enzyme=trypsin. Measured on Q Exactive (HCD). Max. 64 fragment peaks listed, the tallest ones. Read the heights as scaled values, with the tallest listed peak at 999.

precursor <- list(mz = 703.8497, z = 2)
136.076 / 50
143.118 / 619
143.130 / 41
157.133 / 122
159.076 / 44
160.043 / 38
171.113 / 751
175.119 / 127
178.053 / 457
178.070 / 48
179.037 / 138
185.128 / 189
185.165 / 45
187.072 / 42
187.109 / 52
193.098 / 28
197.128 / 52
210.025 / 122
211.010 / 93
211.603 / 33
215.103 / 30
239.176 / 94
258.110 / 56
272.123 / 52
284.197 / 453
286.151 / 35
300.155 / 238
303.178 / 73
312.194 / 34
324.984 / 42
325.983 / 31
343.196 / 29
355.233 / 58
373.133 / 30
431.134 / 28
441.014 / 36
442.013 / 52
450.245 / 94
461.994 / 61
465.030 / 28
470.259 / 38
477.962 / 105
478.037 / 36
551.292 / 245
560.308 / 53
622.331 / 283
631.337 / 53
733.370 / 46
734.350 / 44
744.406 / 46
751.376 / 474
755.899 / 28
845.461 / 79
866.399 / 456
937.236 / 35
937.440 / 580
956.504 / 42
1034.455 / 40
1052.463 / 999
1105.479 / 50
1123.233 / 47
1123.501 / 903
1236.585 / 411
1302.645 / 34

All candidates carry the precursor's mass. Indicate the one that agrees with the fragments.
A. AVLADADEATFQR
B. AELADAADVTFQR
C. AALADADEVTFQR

Candidate A: AVLADADEATFQR. b and y ions matched in the spectrum: 15 for A, 4 for B and 4 for C.

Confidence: 0.99
Ion assignments: 143.118 (a2) | 157.133 (int. LA-28) | 159.076 (int. AD-28) | 171.113 (b2) | 175.119 (y1) | 185.128 (int. LA) | 187.072 (int. AD) | 258.110 (int. ADA) | 284.197 (b3) | 286.151 (y2-17) | 300.155 (int. LAD) | 303.178 (y2) | 355.233 (b4) | 373.133 (int. ADAD) | 450.245 (y3) | 470.259 (b5) | 551.292 (y4) | 622.331 (y5) | 733.370 (y6-18) | 734.350 (y6-17) | 751.376 (y6) | 866.399 (y7) | 937.440 (y8) | 1034.455 (y9-18) | 1052.463 (y9) | 1123.501 (y10) | 1236.585 (y11)